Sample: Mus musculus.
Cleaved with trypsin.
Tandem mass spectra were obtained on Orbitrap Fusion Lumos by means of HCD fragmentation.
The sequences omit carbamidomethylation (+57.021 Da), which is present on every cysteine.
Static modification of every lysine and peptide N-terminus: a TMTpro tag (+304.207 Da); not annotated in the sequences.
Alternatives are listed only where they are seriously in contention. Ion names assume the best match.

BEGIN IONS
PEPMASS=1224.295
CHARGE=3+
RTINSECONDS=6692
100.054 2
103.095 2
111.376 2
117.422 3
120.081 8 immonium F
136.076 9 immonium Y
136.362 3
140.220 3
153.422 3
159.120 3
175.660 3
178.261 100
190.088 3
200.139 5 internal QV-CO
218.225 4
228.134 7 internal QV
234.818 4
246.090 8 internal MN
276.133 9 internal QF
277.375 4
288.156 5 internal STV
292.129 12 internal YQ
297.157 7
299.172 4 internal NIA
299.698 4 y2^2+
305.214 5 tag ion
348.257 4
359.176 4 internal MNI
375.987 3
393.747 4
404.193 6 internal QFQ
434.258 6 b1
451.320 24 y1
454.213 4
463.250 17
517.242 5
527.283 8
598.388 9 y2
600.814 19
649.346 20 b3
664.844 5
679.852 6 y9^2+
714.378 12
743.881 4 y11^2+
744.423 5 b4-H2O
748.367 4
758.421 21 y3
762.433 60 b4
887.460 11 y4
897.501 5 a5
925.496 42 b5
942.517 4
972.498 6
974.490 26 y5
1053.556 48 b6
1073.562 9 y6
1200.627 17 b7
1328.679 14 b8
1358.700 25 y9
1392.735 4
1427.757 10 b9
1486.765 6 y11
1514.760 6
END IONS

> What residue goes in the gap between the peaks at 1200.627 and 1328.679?
Gap: 128.052 | Match: glutamine (Q) | Residue mass: 128.059

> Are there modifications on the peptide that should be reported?
No, there is none to report.

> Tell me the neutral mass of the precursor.
3669.863 Da, i.e. (m/z − 1.00728) × 3.

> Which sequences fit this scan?
1) ENTLYQFQVSAMNIAGLGAPSTVSECFK, very high, 99%

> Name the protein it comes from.
Myomesin-1 (Myom1, Q62234), residues 985 to 1012.

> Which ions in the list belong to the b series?
b1, b3, b4, b5, b6, b7, b8 and b9.